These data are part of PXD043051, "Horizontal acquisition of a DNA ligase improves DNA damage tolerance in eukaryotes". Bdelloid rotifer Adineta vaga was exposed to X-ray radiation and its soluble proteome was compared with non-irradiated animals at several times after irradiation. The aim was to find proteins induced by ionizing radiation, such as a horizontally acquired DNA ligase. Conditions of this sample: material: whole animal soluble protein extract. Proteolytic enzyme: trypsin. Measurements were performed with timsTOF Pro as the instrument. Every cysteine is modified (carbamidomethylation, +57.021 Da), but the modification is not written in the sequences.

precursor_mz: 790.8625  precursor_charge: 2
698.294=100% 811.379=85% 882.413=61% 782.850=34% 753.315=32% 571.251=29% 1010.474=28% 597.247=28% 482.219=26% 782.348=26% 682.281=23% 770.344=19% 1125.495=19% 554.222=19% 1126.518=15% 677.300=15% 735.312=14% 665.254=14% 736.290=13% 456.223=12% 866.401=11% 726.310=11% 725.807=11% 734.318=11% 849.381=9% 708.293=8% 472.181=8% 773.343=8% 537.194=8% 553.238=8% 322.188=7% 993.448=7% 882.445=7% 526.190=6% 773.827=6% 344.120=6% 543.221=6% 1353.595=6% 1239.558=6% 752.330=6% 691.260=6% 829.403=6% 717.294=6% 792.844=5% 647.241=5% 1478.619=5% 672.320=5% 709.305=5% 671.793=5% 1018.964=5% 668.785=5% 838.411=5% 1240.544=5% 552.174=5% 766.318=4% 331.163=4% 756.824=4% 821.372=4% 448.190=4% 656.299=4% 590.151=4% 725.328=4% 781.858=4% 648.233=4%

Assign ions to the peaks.
698.294: y5
811.379: y6
882.413: y7
782.850: prec-NH3++ iso1
753.315: b7-NH3
571.251: b5
1010.474: y8
597.247: y4
482.219: y3
782.348: prec-NH3++
682.281: b6-NH3
770.344: b7
1125.495: y9
554.222: b5-NH3
677.300: y11++
456.223: b4
866.401: b8-NH3
726.310: y12-NH3++ iso1
725.807: y12-NH3++
734.318: y12++
472.181: NNDQ internal
553.238: b5-H2O
322.188: y2
993.448: y8-NH3
344.120: NND internal
1353.595: y11
1239.558: y10
752.330: b7-H2O
668.785: y11-NH3++
781.858: prec-H2O++

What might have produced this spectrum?
LNNNDQALTDCFR, high, 99%